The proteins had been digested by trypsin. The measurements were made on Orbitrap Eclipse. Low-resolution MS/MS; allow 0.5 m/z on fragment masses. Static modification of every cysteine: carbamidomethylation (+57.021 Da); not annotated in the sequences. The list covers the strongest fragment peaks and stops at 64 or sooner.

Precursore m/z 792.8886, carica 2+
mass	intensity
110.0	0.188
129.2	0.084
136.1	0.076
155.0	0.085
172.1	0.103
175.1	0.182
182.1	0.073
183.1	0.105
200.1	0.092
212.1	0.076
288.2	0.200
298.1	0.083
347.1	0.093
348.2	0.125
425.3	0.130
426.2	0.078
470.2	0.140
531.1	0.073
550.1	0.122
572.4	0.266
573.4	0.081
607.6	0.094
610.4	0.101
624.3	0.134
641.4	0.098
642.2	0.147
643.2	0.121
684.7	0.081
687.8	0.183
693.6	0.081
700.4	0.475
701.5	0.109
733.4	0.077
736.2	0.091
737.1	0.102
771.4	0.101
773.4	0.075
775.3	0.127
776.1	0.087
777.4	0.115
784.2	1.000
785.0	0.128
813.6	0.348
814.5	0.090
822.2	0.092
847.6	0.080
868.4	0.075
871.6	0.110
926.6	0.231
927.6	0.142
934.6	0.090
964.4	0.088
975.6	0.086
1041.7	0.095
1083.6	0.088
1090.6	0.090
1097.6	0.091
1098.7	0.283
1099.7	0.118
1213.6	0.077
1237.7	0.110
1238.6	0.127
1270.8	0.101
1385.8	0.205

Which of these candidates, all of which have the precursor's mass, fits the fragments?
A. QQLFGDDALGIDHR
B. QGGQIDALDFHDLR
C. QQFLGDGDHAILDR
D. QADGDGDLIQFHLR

Select D (QADGDGDLIQFHLR). The b and y ions that match come to 1 for A, 5 for B, 1 for C and 16 for D.

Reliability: high, 99%
Peak assignments: 110.0 -> Imm-H | 172.1 -> a2 | 175.1 -> y1 | 182.1 -> b2-H2O | 183.1 -> b2-NH3 | 200.1 -> b2 | 288.2 -> y2 | 298.1 -> b3-NH3 | 425.3 -> y3 | 470.2 -> b5-NH3 | 550.1 -> y9 2+ | 572.4 -> y4 | 573.4 -> y4 isotope | 607.6 -> y10 2+ | 642.2 -> b7-NH3 | 693.6 -> y12 2+ | 700.4 -> y5 | 701.5 -> y5 isotope | 784.2 -> prec-H2O 2+ | 813.6 -> y6 | 814.5 -> y6 isotope | 868.4 -> b9-NH3 | 926.6 -> y7 | 927.6 -> y7 isotope | 1041.7 -> y8 | 1098.7 -> y9 | 1099.7 -> y9 isotope | 1213.6 -> y10 | 1270.8 -> y11 | 1385.8 -> y12